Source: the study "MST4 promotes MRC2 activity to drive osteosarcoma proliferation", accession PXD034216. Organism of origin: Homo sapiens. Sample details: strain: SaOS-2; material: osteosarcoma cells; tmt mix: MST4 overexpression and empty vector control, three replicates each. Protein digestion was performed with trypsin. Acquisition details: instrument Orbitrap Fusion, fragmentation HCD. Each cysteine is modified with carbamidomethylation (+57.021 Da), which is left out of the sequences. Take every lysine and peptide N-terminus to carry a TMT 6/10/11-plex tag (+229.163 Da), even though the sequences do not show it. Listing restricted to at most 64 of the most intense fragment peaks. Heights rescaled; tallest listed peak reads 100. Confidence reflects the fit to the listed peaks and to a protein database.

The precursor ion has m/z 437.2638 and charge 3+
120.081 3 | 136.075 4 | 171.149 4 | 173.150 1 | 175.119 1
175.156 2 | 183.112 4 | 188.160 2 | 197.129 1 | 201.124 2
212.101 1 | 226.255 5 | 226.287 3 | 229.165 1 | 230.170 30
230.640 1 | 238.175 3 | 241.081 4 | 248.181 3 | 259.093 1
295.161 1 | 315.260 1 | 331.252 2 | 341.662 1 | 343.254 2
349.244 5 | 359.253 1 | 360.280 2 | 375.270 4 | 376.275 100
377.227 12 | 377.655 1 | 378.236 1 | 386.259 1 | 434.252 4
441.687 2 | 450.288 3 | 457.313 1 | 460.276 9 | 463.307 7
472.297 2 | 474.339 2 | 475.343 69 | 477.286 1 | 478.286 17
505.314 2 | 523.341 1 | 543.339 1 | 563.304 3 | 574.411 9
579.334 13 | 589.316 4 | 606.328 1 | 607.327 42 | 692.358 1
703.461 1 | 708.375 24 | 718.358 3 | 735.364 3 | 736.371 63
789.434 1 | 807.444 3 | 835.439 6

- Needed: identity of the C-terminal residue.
  Lysine (K).

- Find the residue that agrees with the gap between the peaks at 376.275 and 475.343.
  Spacing 99.068 -> valine (V), residue mass 99.068.

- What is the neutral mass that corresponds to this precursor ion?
  Result 1308.770 Da; calc: (m/z − 1.00728) × 3.

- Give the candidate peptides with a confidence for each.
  {"FTEEVVK": 0.98}

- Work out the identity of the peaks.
  imm F at 120.08; tag ion at 230.17; y2²⁺ at 238.18; internal-EE-H2O at 241.08; internal-EE at 259.09; a1 at 349.24; y1-NH3 at 359.25; y1 at 376.28; a2 at 450.29; b2-H2O at 460.28; y2 at 475.34; b2 at 478.29; y3 at 574.41; a3 at 579.33; b3-H2O at 589.32; b3 at 607.33; y4 at 703.46; a4 at 708.38; b4-H2O at 718.36; b4 at 736.37; a5 at 807.44; b5 at 835.44